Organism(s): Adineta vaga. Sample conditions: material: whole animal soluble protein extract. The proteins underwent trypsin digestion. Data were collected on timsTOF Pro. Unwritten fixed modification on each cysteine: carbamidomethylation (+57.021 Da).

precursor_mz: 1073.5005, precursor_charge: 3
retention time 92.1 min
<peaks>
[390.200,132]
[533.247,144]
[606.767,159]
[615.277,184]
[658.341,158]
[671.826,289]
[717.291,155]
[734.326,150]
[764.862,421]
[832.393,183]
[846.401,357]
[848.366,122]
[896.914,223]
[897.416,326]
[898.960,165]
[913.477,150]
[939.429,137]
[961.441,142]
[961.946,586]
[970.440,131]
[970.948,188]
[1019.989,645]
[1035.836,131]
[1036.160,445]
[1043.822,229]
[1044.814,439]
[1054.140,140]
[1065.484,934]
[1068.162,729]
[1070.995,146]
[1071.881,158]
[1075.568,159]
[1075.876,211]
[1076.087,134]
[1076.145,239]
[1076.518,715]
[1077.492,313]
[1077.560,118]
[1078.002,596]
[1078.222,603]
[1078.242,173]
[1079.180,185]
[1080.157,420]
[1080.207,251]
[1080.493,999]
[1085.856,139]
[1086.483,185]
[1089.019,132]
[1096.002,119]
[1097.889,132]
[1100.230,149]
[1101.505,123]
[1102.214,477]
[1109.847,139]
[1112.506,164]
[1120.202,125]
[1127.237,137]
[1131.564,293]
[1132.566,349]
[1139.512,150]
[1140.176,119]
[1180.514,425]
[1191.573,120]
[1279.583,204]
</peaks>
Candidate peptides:
1) QREHEATFTEIWYTFVDPYATDVDER 0.90
Chemical formula: C145H204N36O48
Theoretical neutral mass: 3217.4629 Da
Error: +5.2 ppm
Backbone bonds with an ion: 9 of 25
Measured neutral mass: 3217.480 Da
Order not fixed by the main ion series: Q1-E10, P18-A20, T21-R26
Explained peaks: 734.33: y6+, 1065.48: y9+, 533.25: y9++, 1180.51: y10+, 1279.58: y11+, 615.28: b10++, 671.83: b11++, 764.86: b12++, 846.40: b13++, 896.91: b14++, 970.44: b15++, 1019.99: b16++, 1077.49: b17++, 717.29: y6-NH3+, 1101.51: y18-H2O++, 606.77: b10-NH3++, 961.44: b15-H2O++, 961.95: b15-NH3++, 897.42: b14++ 13C, 970.95: b15++ 13C, 1078.00: b17++ 13C